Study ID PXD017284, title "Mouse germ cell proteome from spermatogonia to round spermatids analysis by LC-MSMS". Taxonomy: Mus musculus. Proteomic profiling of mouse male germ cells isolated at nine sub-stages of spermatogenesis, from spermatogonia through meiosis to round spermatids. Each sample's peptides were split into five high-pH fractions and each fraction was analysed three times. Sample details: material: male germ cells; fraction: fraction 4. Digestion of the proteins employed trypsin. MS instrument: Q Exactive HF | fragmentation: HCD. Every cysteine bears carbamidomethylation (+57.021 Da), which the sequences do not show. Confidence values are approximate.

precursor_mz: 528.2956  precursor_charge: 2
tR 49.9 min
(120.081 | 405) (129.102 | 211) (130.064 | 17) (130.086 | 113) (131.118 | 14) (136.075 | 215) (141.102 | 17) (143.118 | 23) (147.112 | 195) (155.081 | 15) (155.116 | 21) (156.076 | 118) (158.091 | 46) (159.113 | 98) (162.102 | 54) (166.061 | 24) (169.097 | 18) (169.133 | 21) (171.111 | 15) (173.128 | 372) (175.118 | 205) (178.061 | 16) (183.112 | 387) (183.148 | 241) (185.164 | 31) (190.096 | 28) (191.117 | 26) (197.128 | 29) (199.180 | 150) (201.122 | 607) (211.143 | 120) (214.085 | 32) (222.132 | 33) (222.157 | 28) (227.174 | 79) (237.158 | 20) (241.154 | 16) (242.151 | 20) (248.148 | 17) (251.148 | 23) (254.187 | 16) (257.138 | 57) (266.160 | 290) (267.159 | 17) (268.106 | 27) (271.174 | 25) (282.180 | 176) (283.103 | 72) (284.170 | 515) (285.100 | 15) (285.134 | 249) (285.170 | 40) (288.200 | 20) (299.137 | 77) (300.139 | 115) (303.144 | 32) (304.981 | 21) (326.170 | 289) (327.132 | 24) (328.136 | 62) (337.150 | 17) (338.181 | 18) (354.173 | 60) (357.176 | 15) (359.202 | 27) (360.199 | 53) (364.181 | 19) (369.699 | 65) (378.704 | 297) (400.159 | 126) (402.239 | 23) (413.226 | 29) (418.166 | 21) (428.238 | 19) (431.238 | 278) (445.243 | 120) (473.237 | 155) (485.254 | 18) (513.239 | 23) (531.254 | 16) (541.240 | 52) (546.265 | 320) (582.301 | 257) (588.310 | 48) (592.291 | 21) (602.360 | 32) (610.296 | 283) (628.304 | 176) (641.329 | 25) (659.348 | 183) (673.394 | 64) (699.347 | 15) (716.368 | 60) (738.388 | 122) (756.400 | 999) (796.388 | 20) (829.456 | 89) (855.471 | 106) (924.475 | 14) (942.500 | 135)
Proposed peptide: ISVPIDFHK - very strong, 99%
Modifications: none
Theoretical neutral mass: 1054.5811 Da
Mass error: -4.2 ppm
Intensity explained: 69%
Backbone bonds with an ion: 8 of 8
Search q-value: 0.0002
Source protein: DNA primase small subunit (Prim1, P20664)
Species: Mus musculus
Measured neutral mass: 1054.577 Da
Explained peaks:
120.081 → immonium F
129.102 → y(1)-H2O
130.086 → y(1)-NH3
147.112 → y(1)
169.133 → internal VP-CO
173.128 → a(2)
183.112 → b(2)-H2O
183.148 → internal PI-CO
197.128 → internal VP
201.122 → b(2)
211.143 → internal PI
257.138 → internal FH-CO
266.160 → y(2)-H2O
282.180 → b(3)-H2O
284.170 → y(2)
285.134 → internal FH
326.170 → internal PID
369.699 → y(6)-H2O++
378.704 → y(6)++
400.159 → internal DFH
413.226 → y(3)-H2O
428.238 → y(7)++
431.238 → y(3)
473.237 → internal PIDF
546.265 → y(4)
610.296 → internal PIDFH
659.348 → y(5)
738.388 → y(6)-H2O
756.400 → y(6)
855.471 → y(7)
942.500 → y(8)